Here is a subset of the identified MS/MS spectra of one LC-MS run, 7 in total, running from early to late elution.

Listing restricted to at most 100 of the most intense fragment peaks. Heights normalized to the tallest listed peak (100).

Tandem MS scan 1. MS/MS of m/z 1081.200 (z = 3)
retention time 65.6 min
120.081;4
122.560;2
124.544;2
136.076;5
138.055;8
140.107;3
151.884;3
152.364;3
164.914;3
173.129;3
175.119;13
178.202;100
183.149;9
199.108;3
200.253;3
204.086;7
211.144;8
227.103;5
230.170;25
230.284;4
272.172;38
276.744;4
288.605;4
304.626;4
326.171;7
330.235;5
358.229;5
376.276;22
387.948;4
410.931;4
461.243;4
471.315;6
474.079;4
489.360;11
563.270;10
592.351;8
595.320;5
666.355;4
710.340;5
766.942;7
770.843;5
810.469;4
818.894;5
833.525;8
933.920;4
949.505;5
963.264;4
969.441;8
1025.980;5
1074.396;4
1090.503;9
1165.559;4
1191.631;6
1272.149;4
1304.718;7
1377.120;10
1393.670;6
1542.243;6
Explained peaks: 376.28 = y(1); 489.36 = y(2); 949.51 = y(6); 1191.63 = y(8); 1304.72 = y(9); 563.27 = b(3); 710.34 = b(4); 770.84 = b(11)++; 933.92 = b(14)++; 969.44 = b(15)++; 1025.98 = b(16)++; 1090.50 = b(17)++; 1377.12 = b(22)++; 120.08 = imm(F); 230.17 = intact tag
Best hit: [+229.1629]-SMDFEEAERSEPTQALELTEDDIK[+229.1629]
Assignment confidence: probable, 90%
Calculated monoisotopic mass: 3240.5750 Da
Share of listed intensity explained: 29%
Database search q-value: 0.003
Protein match: Thioredoxin-like protein 1 (Txnl1, Q8CDN6)
Protein positions: 203-226

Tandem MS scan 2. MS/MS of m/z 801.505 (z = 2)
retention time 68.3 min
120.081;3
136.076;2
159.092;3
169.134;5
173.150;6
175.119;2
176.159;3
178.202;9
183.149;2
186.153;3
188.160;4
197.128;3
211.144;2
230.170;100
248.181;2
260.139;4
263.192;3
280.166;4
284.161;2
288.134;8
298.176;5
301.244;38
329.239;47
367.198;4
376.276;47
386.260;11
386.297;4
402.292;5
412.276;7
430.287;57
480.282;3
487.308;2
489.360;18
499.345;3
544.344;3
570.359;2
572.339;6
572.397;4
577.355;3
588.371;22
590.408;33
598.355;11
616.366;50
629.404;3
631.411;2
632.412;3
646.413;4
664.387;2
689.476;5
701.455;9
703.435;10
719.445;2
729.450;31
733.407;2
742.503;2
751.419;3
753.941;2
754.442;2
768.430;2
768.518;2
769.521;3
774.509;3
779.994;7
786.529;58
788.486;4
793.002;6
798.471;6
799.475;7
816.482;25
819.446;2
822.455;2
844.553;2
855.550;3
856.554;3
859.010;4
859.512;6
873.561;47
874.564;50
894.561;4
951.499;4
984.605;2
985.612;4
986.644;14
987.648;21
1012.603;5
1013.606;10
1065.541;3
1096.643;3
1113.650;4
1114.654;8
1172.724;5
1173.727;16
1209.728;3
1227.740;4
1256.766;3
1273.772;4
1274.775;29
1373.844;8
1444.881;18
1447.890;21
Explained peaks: 376.28 = y(1); 489.36 = y(2); 590.41 = y(3); 689.48 = y(4); 786.53 = y(5); 873.56 = y(6); 986.64 = y(7); 1172.72 = y(8); 1273.77 = y(9); 329.24 = b(1); 430.29 = b(2); 616.37 = b(3); 729.45 = b(4); 816.48 = b(5); 1012.60 = b(7); 1113.65 = b(8); 572.40 = y(3)-H2O; 768.52 = y(5)-H2O; 855.55 = y(6)-H2O; 412.28 = b(2)-H2O; 598.36 = b(3)-H2O; 798.47 = b(5)-H2O; 301.24 = a(1); 402.29 = a(2); 588.37 = a(3); 701.46 = a(4); 788.49 = a(5); 984.61 = a(7); 169.13 = internal PV-CO; 197.13 = internal PV; 260.14 = internal TW-CO; 280.17 = internal ISP-H2O; 284.16 = internal SPV; 288.13 = internal TW; 298.18 = internal ISP; 159.09 = imm(W); 230.17 = intact tag; 874.56 = y(6) isotope
Best hit: [+229.1629]-VTWISPVTLK[+229.1629]
Assignment confidence: confident, 99%
Calculated monoisotopic mass: 1600.9958 Da
Share of listed intensity explained: 69%
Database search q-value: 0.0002
Protein match: Aldehyde oxidase 1 (Aox1, O54754)
Protein positions: 240-249
Probable second peptide in the scan: [+229.1629]-SLFSSAENEPPVPLVGNWRPPQPVK[+229.1629], charge 4, m/z 801.70; its peaks: 577.36 = b(3); 664.39 = b(4); 751.42 = b(5); 822.46 = b(6); 894.56 = y(6); 951.50 = b(7); 1065.54 = b(8)

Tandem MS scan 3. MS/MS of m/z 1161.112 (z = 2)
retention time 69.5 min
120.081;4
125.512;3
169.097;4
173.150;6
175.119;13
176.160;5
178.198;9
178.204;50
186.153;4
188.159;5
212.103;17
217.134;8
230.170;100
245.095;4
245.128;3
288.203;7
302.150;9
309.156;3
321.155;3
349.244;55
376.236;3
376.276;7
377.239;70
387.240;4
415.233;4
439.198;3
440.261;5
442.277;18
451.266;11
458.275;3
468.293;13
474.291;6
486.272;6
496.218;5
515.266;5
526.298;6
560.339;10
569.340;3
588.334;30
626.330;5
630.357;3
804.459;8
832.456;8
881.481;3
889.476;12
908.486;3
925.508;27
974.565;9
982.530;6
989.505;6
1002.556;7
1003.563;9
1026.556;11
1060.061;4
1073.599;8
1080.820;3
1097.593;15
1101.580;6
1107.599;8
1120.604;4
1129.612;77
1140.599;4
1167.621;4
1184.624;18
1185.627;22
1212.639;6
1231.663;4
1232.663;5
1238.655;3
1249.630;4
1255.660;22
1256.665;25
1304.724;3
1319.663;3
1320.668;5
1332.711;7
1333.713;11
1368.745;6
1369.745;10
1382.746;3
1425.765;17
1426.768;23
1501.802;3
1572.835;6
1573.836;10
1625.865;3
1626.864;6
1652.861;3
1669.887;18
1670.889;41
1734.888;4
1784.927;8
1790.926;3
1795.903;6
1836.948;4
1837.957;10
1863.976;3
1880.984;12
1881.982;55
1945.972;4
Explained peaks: 175.12 = y(1); 288.20 = y(2); 989.51 = y(9); 1319.66 = y(13); 377.24 = b(1); 474.29 = b(2); 588.33 = b(3); 832.46 = b(5); 889.48 = b(6); 1002.56 = b(7); 1073.60 = b(8); 1231.66 = b(10); 1332.71 = b(11); 468.29 = y(4)-CH4SO; 515.27 = y(4)-NH3; 569.34 = y(5)-CH4SO; 925.51 = y(9)-CH4SO; 1026.56 = y(10)-CH4SO; 1097.59 = y(11)-CH4SO; 1184.62 = y(12)-CH4SO; 1255.66 = y(13)-CH4SO; 1368.75 = y(14)-CH4SO; 1425.77 = y(15)-CH4SO; 1572.84 = y(16)-CH4SO; 1669.89 = y(17)-CH4SO; 1880.98 = y(19)-CH4SO; 349.24 = a(1); 560.34 = a(3); 804.46 = a(5); 974.57 = a(7); 1304.72 = a(11); 302.15 = internal PFG; 309.16 = internal PNP; 415.23 = internal PFGL; 486.27 = internal PFGLA; 626.33 = internal PNPFGL; 120.08 = imm(F); 230.17 = intact tag; 1185.63 = y(12)-CH4SO isotope; 1232.66 = b(10) isotope; 1256.67 = y(13)-CH4SO isotope; 1426.77 = y(15)-CH4SO isotope; 1573.84 = y(16)-CH4SO isotope
Best hit: [+229.1629]-FPNPFGLASATPATSTPM[+15.9949]IR
Assignment confidence: confident, 99%
Calculated monoisotopic mass: 2320.2088 Da
Share of listed intensity explained: 56%
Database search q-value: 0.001
Protein match: Dihydropyrimidine dehydrogenase [NADP(+)] (Dpyd, Q8CHR6)
Protein positions: 542-561

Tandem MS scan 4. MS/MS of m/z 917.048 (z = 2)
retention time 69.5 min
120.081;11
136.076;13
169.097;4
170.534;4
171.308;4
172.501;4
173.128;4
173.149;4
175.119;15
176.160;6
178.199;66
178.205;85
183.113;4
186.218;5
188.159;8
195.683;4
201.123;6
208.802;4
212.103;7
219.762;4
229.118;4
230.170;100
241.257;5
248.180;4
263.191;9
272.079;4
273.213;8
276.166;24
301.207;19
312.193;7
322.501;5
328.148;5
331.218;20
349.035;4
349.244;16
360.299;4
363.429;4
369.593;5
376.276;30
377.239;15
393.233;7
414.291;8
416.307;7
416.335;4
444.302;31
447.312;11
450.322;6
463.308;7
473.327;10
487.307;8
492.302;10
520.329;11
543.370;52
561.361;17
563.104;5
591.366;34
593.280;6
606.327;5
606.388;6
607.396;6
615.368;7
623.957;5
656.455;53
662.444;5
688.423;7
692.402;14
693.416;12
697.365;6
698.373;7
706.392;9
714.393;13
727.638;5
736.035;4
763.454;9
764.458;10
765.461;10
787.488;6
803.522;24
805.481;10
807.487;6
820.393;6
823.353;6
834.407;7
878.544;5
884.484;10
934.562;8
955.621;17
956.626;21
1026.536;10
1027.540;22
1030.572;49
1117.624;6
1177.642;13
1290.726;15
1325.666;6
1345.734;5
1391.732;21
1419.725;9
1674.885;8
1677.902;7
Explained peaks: 376.28 = y(1); 463.31 = y(2); 520.33 = y(3); 591.37 = y(4); 706.39 = y(5); 1030.57 = y(8); 1177.64 = y(9); 1290.73 = y(10); 331.22 = b(1); 444.30 = b(2); 543.37 = b(3); 656.46 = b(4); 803.52 = b(5); 416.31 = a(2); 120.08 = imm(F); 230.17 = intact tag
Best hit: [+229.1629]-TLVLFPNIDAGSK[+229.1629]
Assignment confidence: confident, 99%
Calculated monoisotopic mass: 1832.0813 Da
Share of listed intensity explained: 37%
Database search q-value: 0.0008
Protein match: Bifunctional UDP-N-acetylglucosamine 2-epimerase/N-acetylmannosamine kinase (Gne, Q91WG8)
Protein positions: 247-259

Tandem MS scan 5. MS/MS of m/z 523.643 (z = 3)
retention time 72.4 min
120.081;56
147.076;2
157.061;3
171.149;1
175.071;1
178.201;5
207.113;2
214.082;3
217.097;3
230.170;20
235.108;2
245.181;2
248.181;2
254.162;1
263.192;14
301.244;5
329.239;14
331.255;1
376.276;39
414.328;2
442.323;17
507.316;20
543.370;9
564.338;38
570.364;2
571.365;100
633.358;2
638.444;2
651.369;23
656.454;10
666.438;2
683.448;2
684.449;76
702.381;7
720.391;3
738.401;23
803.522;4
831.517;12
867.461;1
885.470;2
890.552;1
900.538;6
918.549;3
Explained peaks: 376.28 = y(1); 507.32 = y(2); 254.16 = y(2)++; 564.34 = y(3); 651.37 = y(4); 738.40 = y(5); 885.47 = y(6); 329.24 = b(1); 442.32 = b(2); 571.37 = b(3); 684.45 = b(4); 831.52 = b(5); 918.55 = b(6); 633.36 = y(4)-H2O; 720.39 = y(5)-H2O; 867.46 = y(6)-H2O; 666.44 = b(4)-H2O; 900.54 = b(6)-H2O; 301.24 = a(1); 414.33 = a(2); 543.37 = a(3); 656.45 = a(4); 803.52 = a(5); 890.55 = a(6); 147.08 = internal SS-CO; 157.06 = internal SS-H2O; 175.07 = internal SS; 207.11 = internal FS-CO; 217.10 = internal FS-H2O; 235.11 = internal FS; 120.08 = imm(F); 230.17 = intact tag
Best hit: [+229.1629]-VLELFSSGMK[+229.1629]
Assignment confidence: confident, 99%
Calculated monoisotopic mass: 1567.9049 Da
Share of listed intensity explained: 93%
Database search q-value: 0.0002
Protein match: N-acetyltransferase family 8 member 2 (Nat8f2, Q8CHQ9)
Protein positions: 17-26

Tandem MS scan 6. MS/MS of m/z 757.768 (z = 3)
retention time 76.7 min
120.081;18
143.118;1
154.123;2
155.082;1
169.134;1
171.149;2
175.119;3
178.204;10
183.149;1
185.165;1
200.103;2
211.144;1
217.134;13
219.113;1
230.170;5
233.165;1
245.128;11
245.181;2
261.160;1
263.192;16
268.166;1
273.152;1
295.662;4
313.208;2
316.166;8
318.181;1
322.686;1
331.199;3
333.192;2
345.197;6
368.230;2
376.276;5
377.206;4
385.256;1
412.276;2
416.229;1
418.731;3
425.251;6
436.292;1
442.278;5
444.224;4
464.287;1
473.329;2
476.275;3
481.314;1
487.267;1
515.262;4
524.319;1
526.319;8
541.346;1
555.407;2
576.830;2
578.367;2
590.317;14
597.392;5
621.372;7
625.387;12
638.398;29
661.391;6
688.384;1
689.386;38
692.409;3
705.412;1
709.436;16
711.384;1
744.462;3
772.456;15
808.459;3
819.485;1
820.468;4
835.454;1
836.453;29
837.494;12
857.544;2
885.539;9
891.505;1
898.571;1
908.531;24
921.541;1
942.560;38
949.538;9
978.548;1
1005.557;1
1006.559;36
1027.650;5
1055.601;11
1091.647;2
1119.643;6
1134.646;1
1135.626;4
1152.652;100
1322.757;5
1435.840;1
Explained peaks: 175.12 = y(1); 385.26 = y(3); 442.28 = y(4); 541.35 = y(5); 638.40 = y(6); 709.44 = y(7); 837.49 = y(8); 908.53 = y(9); 1055.60 = y(10); 1152.65 = y(11); 576.83 = y(11)++; 1322.76 = y(13); 1435.84 = y(14); 377.21 = b(1); 476.28 = b(2); 590.32 = b(3); 689.39 = b(4); 836.45 = b(5); 949.54 = b(6); 1006.56 = b(7); 1119.64 = b(8); 368.23 = y(3)-NH3; 425.25 = y(4)-NH3; 524.32 = y(5)-NH3; 621.37 = y(6)-NH3; 692.41 = y(7)-NH3; 820.47 = y(8)-NH3; 891.51 = y(9)-NH3; 1135.63 = y(11)-NH3; 412.28 = b(2)-CH4SO; 526.32 = b(3)-CH4SO; 625.39 = b(4)-CH4SO; 772.46 = b(5)-CH4SO; 885.54 = b(6)-CH4SO; 942.56 = b(7)-CH4SO; 661.39 = a(4); 808.46 = a(5); 921.54 = a(6); 1091.65 = a(8); 155.08 = internal GP; 183.15 = internal IP-CO; 200.10 = internal AQ; 211.14 = internal IP; 217.13 = internal PF-CO; 219.11 = internal FA; 233.17 = internal FL-CO; 245.13 = internal PF; 261.16 = internal FL; 268.17 = internal GIP; 316.17 = internal PFA; 318.18 = internal FLG; 444.22 = internal PFAQ; 464.29 = internal PVGPL; 515.26 = internal PFAQA; 120.08 = imm(F); 230.17 = intact tag
Best hit: [+229.1629]-M[+15.9949]VNVFLGIPFAQAPVGPLR
Assignment confidence: confident, 99%
Calculated monoisotopic mass: 2270.2812 Da
Share of listed intensity explained: 85%
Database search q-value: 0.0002
Protein match: Carboxylesterase 3B (Ces3b, Q8VCU1)
Protein positions: 59-77

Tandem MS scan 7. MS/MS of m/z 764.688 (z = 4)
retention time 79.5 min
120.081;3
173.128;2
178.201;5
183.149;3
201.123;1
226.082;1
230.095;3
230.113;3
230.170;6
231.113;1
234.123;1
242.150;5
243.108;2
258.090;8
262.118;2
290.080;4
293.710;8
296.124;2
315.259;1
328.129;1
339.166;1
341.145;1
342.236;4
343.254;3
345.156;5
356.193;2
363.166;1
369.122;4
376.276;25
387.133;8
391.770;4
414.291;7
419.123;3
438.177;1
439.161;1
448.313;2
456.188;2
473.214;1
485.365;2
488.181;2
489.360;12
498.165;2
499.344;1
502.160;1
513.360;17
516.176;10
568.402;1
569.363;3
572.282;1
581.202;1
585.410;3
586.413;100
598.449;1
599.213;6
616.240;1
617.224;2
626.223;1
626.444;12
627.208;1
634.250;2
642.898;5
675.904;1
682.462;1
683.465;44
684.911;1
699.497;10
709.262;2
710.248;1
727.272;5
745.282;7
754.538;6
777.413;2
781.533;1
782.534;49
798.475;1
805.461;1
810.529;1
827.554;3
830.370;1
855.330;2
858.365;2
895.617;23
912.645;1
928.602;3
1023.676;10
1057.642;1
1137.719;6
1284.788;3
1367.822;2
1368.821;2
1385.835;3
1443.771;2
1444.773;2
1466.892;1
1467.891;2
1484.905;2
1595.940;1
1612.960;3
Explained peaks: 376.28 = y(1); 489.36 = y(2); 586.41 = y(3); 293.71 = y(3)++; 699.50 = y(4); 827.55 = y(5); 928.60 = y(6); 1057.64 = y(7); 1443.77 = y(10); 343.25 = b(1); 414.29 = b(2); 513.36 = b(3); 626.44 = b(4); 683.47 = b(5); 782.53 = b(6); 895.62 = b(7); 1023.68 = b(8); 1137.72 = b(9); 1284.79 = b(10); 1385.84 = b(11); 1484.91 = b(12); 1612.96 = b(13); 568.40 = y(3)-H2O; 810.53 = y(5)-NH3; 777.41 = y(11)-H2O++; 1367.82 = b(11)-H2O; 1368.82 = b(11)-NH3; 1466.89 = b(12)-H2O; 1595.94 = b(13)-NH3; 315.26 = a(1); 485.37 = a(3); 598.45 = a(4); 754.54 = a(6); 173.13 = internal TV-CO; 201.12 = internal TV; 230.10 = internal PC[+57.0215]-CO; 230.11 = internal TQ; 234.12 = internal NF-CO; 242.15 = internal LQ; 243.11 = internal QN; 258.09 = internal PC[+57.0215]; 262.12 = internal NF; 290.08 = internal C[+57.0215]E; 345.16 = internal NFT-H2O; 356.19 = internal LQN; 363.17 = internal NFT; 369.12 = internal PC[+57.0215]E-H2O; 387.13 = internal PC[+57.0215]E; 419.12 = internal C[+57.0215]EE; 516.18 = internal PC[+57.0215]EE; 617.22 = internal PC[+57.0215]EET; 745.28 = internal PC[+57.0215]EETQ; 120.08 = imm(F); 230.17 = intact tag; 1444.77 = y(10) isotope
Best hit: [+229.1629]-LAVIGVLQNFTVQPC[+57.0215]EETQIPLK[+229.1629]
Assignment confidence: confident, 99%
Calculated monoisotopic mass: 3054.7193 Da
Share of listed intensity explained: 83%
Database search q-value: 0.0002

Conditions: The specimen is from Mus musculus. Conditions of this sample: run type: fraction series; material: liver; genotype: Hlcs floxed; time: 24 h fasted; tmt mix: eGFP-injected control and iCre-injected Hlcs liver knockout; fraction: 24. Proteins were subjected to digestion with trypsin. Fragmentation: HCD; instrument: Orbitrap Fusion Lumos.